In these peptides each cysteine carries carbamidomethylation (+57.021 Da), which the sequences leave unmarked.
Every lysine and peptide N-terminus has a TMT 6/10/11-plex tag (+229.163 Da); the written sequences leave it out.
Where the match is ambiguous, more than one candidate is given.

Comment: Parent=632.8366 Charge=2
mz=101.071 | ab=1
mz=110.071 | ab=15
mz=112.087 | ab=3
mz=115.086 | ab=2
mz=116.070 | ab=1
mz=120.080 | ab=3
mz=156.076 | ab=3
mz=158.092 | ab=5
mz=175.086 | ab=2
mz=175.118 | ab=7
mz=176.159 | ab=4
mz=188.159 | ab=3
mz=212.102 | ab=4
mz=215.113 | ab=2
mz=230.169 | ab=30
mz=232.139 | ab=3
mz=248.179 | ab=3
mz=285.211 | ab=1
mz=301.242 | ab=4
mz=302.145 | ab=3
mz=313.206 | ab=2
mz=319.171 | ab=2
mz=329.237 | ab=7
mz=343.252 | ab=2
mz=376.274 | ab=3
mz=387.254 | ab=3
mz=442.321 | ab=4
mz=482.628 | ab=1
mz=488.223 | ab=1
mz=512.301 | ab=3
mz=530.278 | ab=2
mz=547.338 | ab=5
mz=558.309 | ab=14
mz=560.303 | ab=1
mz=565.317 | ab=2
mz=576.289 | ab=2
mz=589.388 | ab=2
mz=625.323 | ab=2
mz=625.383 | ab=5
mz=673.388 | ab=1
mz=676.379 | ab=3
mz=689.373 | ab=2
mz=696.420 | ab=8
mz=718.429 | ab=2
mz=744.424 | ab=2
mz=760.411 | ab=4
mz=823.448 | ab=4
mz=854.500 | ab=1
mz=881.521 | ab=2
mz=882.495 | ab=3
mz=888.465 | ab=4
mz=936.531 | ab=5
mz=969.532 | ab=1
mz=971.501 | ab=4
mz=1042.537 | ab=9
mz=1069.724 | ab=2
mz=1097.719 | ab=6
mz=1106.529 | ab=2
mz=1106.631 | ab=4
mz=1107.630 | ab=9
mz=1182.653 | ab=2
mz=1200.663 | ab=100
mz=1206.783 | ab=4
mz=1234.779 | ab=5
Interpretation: M[+15.9949]QALAWSGR [0.90]
Modified residues: oxidation on M1
Elemental formula: C52[13C]4H90N15[15N]O15S
Theoretical neutral mass: 1263.6597 Da
Explained intensity: 24%
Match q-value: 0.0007
Protein match: Thyroglobulin type-1 domain-containing protein (NEMVEDRAFT_v1g107549, A7S7C2)
Location: 135-143
Order taken from the database: Q2-L4, A5-W6
Peak annotations:
immonium Q: 101.07
immonium R-NH3: 112.09
y1-NH3: 158.09
y1: 175.12
y2-NH3: 215.11
intact tag: 230.17
y2: 232.14
y3-NH3: 302.15
y3: 319.17
y4-NH3: 488.22
b3-CH4SO: 512.30
y5: 576.29
b4-CH4SO: 625.38
b5-CH4SO: 696.42
b6-CH4SO: 882.50
y8: 888.47
b7-CH4SO: 969.53

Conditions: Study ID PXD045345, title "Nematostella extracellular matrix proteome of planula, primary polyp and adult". Taxonomy: Nematostella vectensis. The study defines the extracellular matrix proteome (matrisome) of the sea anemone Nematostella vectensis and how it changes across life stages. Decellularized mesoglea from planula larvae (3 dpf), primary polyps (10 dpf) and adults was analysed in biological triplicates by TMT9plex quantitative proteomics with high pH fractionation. Experimental condition: material: decellularized mesoglea (extracellular matrix). Digestion enzyme: trypsin. Measured on Q Exactive.